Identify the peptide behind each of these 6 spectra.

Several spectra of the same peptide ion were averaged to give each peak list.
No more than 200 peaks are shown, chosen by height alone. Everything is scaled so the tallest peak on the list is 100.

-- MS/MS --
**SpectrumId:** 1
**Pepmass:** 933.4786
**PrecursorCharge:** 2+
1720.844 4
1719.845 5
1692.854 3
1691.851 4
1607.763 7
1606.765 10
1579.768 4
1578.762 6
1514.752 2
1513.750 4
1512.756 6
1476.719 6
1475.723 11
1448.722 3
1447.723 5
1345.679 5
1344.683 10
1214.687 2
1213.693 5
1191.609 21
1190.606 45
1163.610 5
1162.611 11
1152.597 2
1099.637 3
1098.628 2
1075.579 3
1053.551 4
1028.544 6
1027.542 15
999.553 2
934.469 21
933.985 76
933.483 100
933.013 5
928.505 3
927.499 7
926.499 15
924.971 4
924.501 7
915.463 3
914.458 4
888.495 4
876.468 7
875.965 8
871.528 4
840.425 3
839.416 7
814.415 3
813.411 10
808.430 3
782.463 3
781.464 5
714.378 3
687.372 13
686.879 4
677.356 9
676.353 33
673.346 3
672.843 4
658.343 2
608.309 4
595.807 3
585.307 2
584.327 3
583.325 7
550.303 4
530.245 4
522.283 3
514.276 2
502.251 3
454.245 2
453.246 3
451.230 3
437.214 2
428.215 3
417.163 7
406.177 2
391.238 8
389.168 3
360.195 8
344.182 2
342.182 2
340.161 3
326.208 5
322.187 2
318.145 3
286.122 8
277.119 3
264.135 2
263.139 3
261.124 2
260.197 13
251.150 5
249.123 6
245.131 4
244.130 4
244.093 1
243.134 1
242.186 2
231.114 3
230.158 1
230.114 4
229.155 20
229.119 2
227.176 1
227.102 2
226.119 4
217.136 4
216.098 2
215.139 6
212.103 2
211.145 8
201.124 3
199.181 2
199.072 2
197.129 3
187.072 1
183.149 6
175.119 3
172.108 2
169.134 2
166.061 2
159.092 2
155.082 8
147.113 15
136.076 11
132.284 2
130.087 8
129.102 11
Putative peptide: DALERLDTLYPGMMLK [secure]
Molecular formula: C82H136N20O25S2; Monoisotopic mass: 1864.9427 Da; Share of listed intensity explained: 68%; Protein: Single-stranded-DNA-specific exonuclease RecJ (recJ, P21893); Residues: 410-425; Order taken from the database: L3-D7, P11-G12
Fragment matches:
y1-18 129.102
y1-17 130.087
Imm-Y 136.076
y1 147.113
int(PG) 155.082
b2 187.072
int(TL-18) 197.129
int(LD-28) 201.124
int(TL) 215.139
int(ML-28) 217.136
int(LD) 229.119
y2-18 242.186
int(LE) 243.134
int(ML) 245.131
y2 260.197
int(YP) 261.124
int(PGM) 286.122
int(YPG) 318.145
y3 391.238
int(PGMM) 417.163
b9(2+) 514.276
y4 522.283
int(PGMML) 530.245
b10(2+) 595.807
b12(2+) 672.843
b12(2+) isotope 673.346
y6 676.353
y6 isotope 677.356
b7 813.411
b7 isotope 814.415
y7 839.416
y7 isotope 840.425
y15(2+) 875.965
y15(2+) isotope 876.468
b8 914.458
b8 isotope 915.463
precursor-17(2+) 924.971
precursor(2+) 933.483
precursor(2+) isotope 933.985
a9 999.553
b9 1027.542
b9 isotope 1028.544
y9 1053.551
a10 1162.611
a10 isotope 1163.610
b10 1190.606
b10 isotope 1191.609
b12 1344.683
b12 isotope 1345.679
a13 1447.723
a13 isotope 1448.722
b13 1475.723
b13 isotope 1476.719
a14 1578.762
a14 isotope 1579.768
b14 1606.765
b14 isotope 1607.763
a15 1691.851
a15 isotope 1692.854
b15 1719.845
b15 isotope 1720.844

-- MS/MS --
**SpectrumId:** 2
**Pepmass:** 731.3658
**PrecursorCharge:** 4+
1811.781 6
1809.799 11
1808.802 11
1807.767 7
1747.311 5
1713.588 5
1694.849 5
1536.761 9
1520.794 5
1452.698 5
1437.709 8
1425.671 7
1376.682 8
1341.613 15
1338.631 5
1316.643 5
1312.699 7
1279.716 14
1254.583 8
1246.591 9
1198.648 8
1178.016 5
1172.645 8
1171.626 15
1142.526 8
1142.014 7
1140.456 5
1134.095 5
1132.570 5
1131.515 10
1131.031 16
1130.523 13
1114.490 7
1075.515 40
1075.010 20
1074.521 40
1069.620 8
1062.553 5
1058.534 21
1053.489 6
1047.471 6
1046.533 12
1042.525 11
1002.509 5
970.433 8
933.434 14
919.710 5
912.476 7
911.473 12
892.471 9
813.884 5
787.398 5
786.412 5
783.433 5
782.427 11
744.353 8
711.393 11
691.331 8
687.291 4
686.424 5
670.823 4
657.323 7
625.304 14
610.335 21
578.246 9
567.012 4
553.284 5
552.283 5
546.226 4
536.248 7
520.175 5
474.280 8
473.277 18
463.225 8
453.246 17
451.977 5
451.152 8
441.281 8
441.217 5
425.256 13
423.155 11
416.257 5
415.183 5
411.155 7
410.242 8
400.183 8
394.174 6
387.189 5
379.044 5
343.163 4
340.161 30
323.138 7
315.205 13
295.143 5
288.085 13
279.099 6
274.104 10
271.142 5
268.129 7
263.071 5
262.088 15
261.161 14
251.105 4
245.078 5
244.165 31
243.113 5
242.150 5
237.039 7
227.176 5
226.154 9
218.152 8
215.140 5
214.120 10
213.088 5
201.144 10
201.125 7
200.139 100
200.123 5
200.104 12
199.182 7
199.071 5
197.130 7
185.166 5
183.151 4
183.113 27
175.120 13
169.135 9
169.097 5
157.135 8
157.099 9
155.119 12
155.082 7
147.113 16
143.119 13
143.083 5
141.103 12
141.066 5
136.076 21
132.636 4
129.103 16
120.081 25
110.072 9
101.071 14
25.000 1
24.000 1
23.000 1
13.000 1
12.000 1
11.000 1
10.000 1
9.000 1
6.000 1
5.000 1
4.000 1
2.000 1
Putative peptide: AQVGGIGIAPGANIGDEC(+57.02)ALFEATHGTAPK [probable]
Molecular formula: C126H200N36O42S; Monoisotopic mass: 2921.4342 Da; Share of listed intensity explained: 27%; Protein: Isocitrate dehydrogenase [NADP] (icd, P08200); Residues: 315-344; Order taken from the database: A1-Q2, V3-E17, C18-A19
Fragment matches:
Imm-Q 101.071
Imm-H 110.072
Imm-F 120.081
y1-18 129.103
y1 147.113
b2 200.104
y4-17(2+) 200.123
int(VGG) 214.120
y2-18 226.154
int(GIA) 242.150
int(GAN) 243.113
y2 244.165
y3 315.205
int(PGAN) 340.161
int(NIGD) 400.183
int(IGDE) 415.183
y4 416.257
int(PGANI) 453.246
y5 473.277
y5 isotope 474.280
y6 610.335
y7 711.393
y8 782.427
y8 isotope 783.433
y9 911.473
y9 isotope 912.476
y10 1058.534
y11 1171.626
y11 isotope 1172.645
b17 1520.794

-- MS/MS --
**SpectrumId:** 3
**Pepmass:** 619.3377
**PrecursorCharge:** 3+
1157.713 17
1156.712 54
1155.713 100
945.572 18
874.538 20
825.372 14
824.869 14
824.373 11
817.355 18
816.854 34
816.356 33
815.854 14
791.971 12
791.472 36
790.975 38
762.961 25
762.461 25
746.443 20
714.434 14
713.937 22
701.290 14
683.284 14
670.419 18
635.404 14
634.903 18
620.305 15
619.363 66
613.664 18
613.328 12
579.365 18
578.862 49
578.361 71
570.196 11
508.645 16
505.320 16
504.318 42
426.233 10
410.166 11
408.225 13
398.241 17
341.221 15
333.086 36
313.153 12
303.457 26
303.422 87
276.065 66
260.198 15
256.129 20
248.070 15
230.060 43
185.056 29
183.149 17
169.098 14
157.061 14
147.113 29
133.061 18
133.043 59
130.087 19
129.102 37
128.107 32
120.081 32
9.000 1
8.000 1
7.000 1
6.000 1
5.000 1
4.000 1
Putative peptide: C(+57.02)DGPSALPLAKLEPFLK [secure]
Molecular formula: C85H138N20O24S; Monoisotopic mass: 1854.9914 Da; Share of listed intensity explained: 65%; Protein: 2-dehydro-3-deoxyphosphooctonate aldolase (kdsA, P0A715); Residues: 249-265; Order taken from the database: C1-D2, P8-L9, L12-E13, P14-F15
Fragment matches:
Imm-F 120.081
y1-18 129.102
y1-17 130.087
a1 133.043
y1 147.113
a2 248.070
int(PSA) 256.129
y2 260.198
b2 276.065
int(GPSA) 313.153
b3 333.086
y4 504.318
y4 isotope 505.320
y14(3+) 508.645
b6-18 570.196
y10(2+) 578.361
y10(2+) isotope 578.862
y10(2+) 2nd isotope 579.365
precursor-18(3+) 613.328
precursor-17(3+) 613.664
y11(2+) 634.903
y11(2+) isotope 635.404
y12(2+) 670.419
b7-18 683.284
b7 701.290
y13(2+) 713.937
y13(2+) isotope 714.434
y6 746.443
y14(2+) 762.461
y14(2+) isotope 762.961
y15(2+) 790.975
y15(2+) isotope 791.472
y15(2+) 2nd isotope 791.971
y7 874.538
y8 945.572
y10 1155.713
y10 isotope 1156.712
y10 2nd isotope 1157.713

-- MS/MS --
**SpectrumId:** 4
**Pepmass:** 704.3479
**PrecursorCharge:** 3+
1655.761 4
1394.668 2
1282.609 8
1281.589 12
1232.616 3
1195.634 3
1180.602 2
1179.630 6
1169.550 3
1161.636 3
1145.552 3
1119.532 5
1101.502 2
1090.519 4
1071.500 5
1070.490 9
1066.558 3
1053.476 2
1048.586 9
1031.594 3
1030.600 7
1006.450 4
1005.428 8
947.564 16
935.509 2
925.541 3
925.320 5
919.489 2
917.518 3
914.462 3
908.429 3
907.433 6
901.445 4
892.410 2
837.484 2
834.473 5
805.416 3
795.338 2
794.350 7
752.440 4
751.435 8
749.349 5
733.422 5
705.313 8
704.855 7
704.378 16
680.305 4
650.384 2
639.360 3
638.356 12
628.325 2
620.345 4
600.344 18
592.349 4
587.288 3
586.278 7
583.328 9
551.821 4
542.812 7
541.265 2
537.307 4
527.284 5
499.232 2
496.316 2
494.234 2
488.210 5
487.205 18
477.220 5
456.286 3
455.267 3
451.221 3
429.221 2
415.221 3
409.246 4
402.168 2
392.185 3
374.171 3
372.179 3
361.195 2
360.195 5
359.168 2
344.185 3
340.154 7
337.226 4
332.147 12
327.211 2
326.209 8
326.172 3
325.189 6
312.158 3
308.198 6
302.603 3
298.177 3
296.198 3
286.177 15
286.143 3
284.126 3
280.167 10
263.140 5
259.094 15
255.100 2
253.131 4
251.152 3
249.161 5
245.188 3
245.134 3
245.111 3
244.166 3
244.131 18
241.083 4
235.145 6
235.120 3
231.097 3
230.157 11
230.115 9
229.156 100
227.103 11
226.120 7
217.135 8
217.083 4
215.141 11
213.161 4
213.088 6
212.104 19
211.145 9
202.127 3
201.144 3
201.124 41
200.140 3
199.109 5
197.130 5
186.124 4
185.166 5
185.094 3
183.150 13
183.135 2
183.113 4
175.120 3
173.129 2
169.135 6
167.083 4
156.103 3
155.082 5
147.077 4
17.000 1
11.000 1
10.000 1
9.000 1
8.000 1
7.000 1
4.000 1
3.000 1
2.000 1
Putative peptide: DIEEVYLNGDLEHGAPNIL [probable]
Molecular formula: C93H143N23O33; Monoisotopic mass: 2110.0219 Da; Share of listed intensity explained: 12%; Protein: Cysteine desulfurase IscS (iscS, P0A6B7); Residues: 283-301; Order taken from the database: D1-I2, L7-A15, P16-N17
Fragment matches:
a2 201.124
a2 isotope 202.127
y2 245.188
b3-18 340.154
y4 456.286
b4 487.205
b4 isotope 488.210
b5 586.278
b5 isotope 587.288
y17(3+) 628.325
b6 749.349
y12-17 1232.616
b15 1655.761

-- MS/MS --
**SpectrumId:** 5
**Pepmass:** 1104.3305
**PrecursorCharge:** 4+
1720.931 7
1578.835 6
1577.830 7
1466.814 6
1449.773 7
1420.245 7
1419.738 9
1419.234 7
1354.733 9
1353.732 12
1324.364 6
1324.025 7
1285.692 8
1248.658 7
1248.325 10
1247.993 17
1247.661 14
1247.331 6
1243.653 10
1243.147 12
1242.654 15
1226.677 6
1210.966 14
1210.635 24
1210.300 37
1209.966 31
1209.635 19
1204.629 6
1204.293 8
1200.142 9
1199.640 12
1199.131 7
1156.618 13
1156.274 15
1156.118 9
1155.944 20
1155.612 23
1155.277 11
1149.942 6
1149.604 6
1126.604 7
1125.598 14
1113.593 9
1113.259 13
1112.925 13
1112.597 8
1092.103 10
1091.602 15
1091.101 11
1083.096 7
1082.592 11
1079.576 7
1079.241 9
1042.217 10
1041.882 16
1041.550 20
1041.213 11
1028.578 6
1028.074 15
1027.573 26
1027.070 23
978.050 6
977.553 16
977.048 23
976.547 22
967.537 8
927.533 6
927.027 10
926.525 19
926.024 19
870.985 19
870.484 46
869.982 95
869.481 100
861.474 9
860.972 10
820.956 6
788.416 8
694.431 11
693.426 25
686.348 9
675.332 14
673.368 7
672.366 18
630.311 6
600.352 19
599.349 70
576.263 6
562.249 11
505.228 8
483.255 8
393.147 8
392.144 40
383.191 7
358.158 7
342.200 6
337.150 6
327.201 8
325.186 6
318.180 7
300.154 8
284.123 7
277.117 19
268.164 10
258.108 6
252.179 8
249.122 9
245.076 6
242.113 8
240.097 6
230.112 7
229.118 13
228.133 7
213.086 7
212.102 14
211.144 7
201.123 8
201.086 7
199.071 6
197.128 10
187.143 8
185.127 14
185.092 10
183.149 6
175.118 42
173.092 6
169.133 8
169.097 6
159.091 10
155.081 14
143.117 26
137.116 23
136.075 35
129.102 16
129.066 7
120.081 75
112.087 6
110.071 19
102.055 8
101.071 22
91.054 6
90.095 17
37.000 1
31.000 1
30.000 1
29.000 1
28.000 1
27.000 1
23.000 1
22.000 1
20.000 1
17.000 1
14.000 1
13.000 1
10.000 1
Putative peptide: AVFEDLLYQTIRQPGAQSSEQTTLPSGLQIGTGVRPVATER [probable]
Molecular formula: C192H313N55O64; Monoisotopic mass: 4413.2928 Da; Share of listed intensity explained: 75%; Protein: Flagellar basal-body rod protein FlgG (flgG, P0ABX5); Residues: 39-79; Order taken from the database: A1-F3, E4-D5, T10-I11, P14-Q17, S19-E20, S26-R35, P36-E40
Fragment matches:
Imm-Q 101.071
Imm-E 102.055
Imm-R-17 112.087
Imm-F 120.081
int(GA) 129.066
Imm-Y 136.075
a2 143.117
int(PG) 155.081
int(PV-28) 169.133
int(AT) 173.092
y1 175.118
int(LP-28) 183.149
int(PS) 185.092
int(PV) 197.128
int(DL-28) 201.123
int(LP) 211.144
int(DL) 229.118
y4-17(2+) 230.112
int(EQ-18) 240.097
int(PSG) 242.113
int(ED) 245.076
int(FE-28) 249.122
int(EQ) 258.108
int(PVA) 268.164
int(FE) 277.117
b3 318.180
int(DLL) 342.200
int(EDL) 358.158
int(FED) 392.144
int(FED) isotope 393.147
int(PSGLQ) 483.255
int(FEDL) 505.228
b5 562.249
y6 672.366
y6 isotope 673.368
b6 675.332
b7 788.416
y16(2+) 820.956
y17-17(2+) 860.972
y17-17(2+) isotope 861.474
y17(2+) 869.481
y17(2+) isotope 869.982
y17(2+) 2nd isotope 870.484
y17(2+) 3rd isotope 870.985
y18(2+) 926.024
y18(2+) isotope 926.525
y18(2+) 2nd isotope 927.027
y18(2+) 3rd isotope 927.533
y9-17 967.537
y19(2+) 976.547
y19(2+) isotope 977.048
y19(2+) 2nd isotope 977.553
y19(2+) 3rd isotope 978.050
y20(2+) 1027.070
y20(2+) isotope 1027.573
y20(2+) 2nd isotope 1028.074
y20(2+) 3rd isotope 1028.578
y30(3+) 1041.213
y30(3+) isotope 1041.550
y30(3+) 2nd isotope 1041.882
y30(3+) 3rd isotope 1042.217
y21-17(2+) 1082.592
y21-17(2+) isotope 1083.096
y21(2+) 1091.101
y21(2+) isotope 1091.602
y21(2+) 2nd isotope 1092.103
y32(3+) 1112.597
y32(3+) isotope 1112.925
y32(3+) 2nd isotope 1113.259
y32(3+) 3rd isotope 1113.593
y11-17 1125.598
y11-17 isotope 1126.604
y33(3+) 1155.277
y33(3+) isotope 1155.612
y33(3+) 2nd isotope 1155.944
y33(3+) 3rd isotope 1156.274
y23(2+) 1199.131
y23(2+) isotope 1199.640
y23(2+) 2nd isotope 1200.142
y34(3+) 1209.635
y34(3+) isotope 1209.966
y34(3+) 2nd isotope 1210.300
y34(3+) 3rd isotope 1210.635
y24(2+) 1242.654
y24(2+) isotope 1243.147
y24(2+) 2nd isotope 1243.653
y35(3+) 1247.331
y35(3+) isotope 1247.661
y35(3+) 2nd isotope 1247.993
y35(3+) 3rd isotope 1248.325
y28(2+) 1419.234
y28(2+) isotope 1419.738
y28(2+) 2nd isotope 1420.245
b12 1449.773
b13 1577.830
b13 isotope 1578.835
y17-17 1720.931

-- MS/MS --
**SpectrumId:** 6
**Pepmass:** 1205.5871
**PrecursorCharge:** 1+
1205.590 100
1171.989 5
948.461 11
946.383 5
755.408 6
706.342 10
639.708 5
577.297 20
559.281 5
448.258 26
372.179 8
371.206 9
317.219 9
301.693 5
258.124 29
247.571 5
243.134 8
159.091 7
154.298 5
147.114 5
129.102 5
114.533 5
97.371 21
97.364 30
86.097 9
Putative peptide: AWLEEEMGIK [secure]
Molecular formula: C54H84N12O17S; Monoisotopic mass: 1204.5798 Da; Share of listed intensity explained: 76%; Protein: UTP--glucose-1-phosphate uridylyltransferase (galU, P0AEP3); Residues: 292-301; Order taken from the database: A1-W2
Fragment matches:
Imm-L/I 86.097
y1-18 129.102
y1 147.114
Imm-W 159.091
int(LE) 243.134
b2 258.124
y3 317.219
b3 371.206
int(LEE) 372.179
y4 448.258
y5-18 559.281
y5 577.297
y6 706.342
b8 946.383
y8 948.461
precursor 1205.590

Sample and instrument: Sample origin: Escherichia coli. Fragmentation by HCD.